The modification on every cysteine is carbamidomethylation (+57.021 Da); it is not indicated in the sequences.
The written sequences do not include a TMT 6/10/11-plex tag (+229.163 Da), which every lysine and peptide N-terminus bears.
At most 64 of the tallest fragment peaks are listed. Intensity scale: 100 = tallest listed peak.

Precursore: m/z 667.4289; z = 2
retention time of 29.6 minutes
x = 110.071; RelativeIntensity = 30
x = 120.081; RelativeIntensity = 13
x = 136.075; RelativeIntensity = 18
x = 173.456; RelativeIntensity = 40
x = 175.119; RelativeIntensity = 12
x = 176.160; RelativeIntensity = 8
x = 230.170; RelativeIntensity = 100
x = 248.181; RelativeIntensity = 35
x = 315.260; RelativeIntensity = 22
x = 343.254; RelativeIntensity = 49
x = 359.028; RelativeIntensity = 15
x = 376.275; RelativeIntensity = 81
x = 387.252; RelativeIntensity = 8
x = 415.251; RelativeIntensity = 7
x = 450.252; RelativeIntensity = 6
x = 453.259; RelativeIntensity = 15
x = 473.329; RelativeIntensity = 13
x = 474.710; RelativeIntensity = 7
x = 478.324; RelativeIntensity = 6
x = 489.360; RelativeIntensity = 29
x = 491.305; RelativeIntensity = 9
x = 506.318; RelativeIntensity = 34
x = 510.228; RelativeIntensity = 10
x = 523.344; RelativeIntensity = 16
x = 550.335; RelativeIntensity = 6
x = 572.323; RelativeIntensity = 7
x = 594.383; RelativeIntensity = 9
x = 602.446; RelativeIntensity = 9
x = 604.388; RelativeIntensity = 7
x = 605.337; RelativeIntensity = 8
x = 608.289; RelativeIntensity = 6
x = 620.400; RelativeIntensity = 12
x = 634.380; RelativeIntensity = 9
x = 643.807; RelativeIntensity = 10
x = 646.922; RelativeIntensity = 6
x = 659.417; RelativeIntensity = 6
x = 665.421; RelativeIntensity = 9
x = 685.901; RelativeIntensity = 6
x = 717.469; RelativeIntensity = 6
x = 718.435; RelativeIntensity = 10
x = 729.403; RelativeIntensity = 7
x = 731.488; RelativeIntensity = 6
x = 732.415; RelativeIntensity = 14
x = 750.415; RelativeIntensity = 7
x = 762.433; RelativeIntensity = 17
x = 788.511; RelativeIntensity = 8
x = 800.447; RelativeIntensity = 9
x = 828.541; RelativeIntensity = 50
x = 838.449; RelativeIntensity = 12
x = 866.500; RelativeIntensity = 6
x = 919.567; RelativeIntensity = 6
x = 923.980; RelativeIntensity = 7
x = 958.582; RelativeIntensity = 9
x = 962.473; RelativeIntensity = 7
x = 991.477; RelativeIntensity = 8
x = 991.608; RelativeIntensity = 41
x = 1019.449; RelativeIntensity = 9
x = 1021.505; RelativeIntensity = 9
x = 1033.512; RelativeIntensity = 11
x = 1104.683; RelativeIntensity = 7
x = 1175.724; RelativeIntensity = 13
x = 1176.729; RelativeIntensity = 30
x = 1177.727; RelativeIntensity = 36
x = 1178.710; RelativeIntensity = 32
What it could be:
* IYPELLK | very strong
Modifications: only the fixed ones; Calculated monoisotopic mass: 1332.8423 Da; Mass error: +0.7 ppm; Explained intensity: 44%; Bond coverage: 6 of 6; Protein: Dynein axonemal assembly factor 5 (DNAAF5, Q86Y56); Precursor neutral mass: 1332.843 Da; Order not fixed by the main ion series: none
Assigned peaks: imm(Y) 136.075 | intact tag 230.170 | a_1 315.260 | b_1 343.254 | y_1 376.275 | a_2 478.324 | y_2 489.360 | b_2 506.318 | y_3 602.446 | y_4 731.488 | b_4 732.415 | y_5 828.541 | b_6 958.582 | y_6 991.608

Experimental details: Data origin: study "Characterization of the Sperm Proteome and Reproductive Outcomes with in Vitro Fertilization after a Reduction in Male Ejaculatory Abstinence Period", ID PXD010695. The sample was taken from Homo sapiens. Experimental condition: material: sperm from semen; clinical group: normal. Digestion was done with trypsin. The mass spectrometer used was Orbitrap Fusion, with HCD as the fragmentation method.